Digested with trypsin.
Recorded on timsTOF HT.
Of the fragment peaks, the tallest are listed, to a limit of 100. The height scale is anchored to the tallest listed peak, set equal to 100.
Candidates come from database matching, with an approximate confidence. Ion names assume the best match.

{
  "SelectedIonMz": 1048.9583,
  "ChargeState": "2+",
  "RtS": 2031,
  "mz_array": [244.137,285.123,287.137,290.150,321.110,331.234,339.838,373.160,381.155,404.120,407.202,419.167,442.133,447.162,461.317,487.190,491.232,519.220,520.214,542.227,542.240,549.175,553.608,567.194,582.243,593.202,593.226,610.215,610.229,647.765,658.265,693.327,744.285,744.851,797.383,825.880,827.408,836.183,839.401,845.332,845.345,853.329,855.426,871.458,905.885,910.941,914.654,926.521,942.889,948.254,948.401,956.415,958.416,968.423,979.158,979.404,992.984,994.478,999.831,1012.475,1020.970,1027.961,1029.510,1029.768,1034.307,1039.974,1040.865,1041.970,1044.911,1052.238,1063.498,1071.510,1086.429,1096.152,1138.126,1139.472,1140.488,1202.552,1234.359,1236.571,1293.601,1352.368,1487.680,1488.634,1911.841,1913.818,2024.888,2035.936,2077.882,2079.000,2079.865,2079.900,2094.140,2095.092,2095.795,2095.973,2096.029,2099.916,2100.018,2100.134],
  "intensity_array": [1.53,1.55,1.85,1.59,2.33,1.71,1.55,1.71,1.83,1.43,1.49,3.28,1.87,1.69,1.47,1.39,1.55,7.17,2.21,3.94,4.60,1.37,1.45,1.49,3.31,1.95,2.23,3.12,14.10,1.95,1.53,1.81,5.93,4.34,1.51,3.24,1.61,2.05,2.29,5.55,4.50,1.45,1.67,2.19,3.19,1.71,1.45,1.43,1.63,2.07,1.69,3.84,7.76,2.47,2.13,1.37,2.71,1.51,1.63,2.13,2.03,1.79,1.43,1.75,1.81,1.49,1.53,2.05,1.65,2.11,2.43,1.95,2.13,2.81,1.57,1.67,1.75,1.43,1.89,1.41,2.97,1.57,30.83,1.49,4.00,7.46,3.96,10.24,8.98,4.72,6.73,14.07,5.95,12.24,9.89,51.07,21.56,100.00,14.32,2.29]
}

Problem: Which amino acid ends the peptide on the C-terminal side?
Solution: Arginine, written R.

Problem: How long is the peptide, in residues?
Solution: Length: 18 residues.

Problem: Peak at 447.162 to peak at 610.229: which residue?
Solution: A residue mass of 163.063, that of tyrosine (Y), matches the observed gap of 163.067.

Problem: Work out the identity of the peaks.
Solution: y2+ (290.150), y4+ (542.227), y6+ (744.285), y7+ (845.345), y8+ (958.416), y9+ (1071.510), y10+ (1202.552), y13+ (1487.680), y14++ (825.880), y15++ (905.885), y16+ (1911.841), y16++ (956.415), b3+ (287.137), b4+ (447.162), b5+ (610.229), b10+ (1139.472), b5-NH3+ (593.202)

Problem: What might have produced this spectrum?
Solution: {"ANTC[+57.0215]YPSTMIITSDHDDR": 0.99}

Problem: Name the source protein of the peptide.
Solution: prolyl oligopeptidase (D1632_01215, A0A3M7LGG9), residues 623 to 640; number of other genes with the same peptide: 1.